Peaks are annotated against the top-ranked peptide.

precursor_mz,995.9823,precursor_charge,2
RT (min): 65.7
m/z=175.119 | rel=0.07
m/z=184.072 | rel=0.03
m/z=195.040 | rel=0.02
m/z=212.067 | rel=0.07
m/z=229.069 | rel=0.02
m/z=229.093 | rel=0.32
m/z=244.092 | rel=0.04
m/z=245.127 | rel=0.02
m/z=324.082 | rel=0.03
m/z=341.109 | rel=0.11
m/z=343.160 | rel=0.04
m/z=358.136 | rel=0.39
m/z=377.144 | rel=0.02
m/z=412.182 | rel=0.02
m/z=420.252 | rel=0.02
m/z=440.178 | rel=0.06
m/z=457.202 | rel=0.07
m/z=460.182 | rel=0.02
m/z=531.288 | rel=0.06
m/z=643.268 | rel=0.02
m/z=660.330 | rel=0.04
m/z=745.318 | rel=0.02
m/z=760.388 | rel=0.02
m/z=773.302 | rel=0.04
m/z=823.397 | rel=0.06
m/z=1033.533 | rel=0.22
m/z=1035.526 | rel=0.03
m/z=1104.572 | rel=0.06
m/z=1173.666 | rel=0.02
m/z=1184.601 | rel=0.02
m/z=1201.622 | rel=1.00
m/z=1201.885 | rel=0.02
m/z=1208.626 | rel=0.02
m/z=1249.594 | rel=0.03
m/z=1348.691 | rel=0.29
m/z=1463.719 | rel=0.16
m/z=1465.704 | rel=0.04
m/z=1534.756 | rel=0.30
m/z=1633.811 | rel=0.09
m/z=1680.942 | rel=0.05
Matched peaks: 175.12 = y1 | 212.07 = b2-NH3 | 229.09 = b2 | 244.09 = internal NE | 245.13 = internal FP | 341.11 = b3-NH3 | 343.16 = internal NEV | 358.14 = b3 | 440.18 = b4-NH3 | 457.20 = b4 | 531.29 = y4 | 643.27 = b6 | 660.33 = y5 | 823.40 = y6 | 1033.53 = y8 | 1104.57 = y9 | 1184.60 = y10-NH3 | 1201.62 = y10 | 1348.69 = y11 | 1463.72 = y12 | 1534.76 = y13 | 1633.81 = y14
Likeliest peptide: NNEVADFPAPIYELNER
Confidence: 99%
Next best: n/a
Modified residues: none; Formula: C88H131N23O30; Precursor error: +3.4 ppm; Share of listed intensity explained: 88%; Bond coverage: 12 of 16; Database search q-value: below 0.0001; Observed mass: 1989.950 Da; Order not shown by the fragments: P10-I11, L14-E16

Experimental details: The sample originates from Drosophila melanogaster. Sample conditions: material: flight muscle. The enzyme used for digestion was trypsin. Fragmentation by HCD; spectra measured on Q Exactive HF.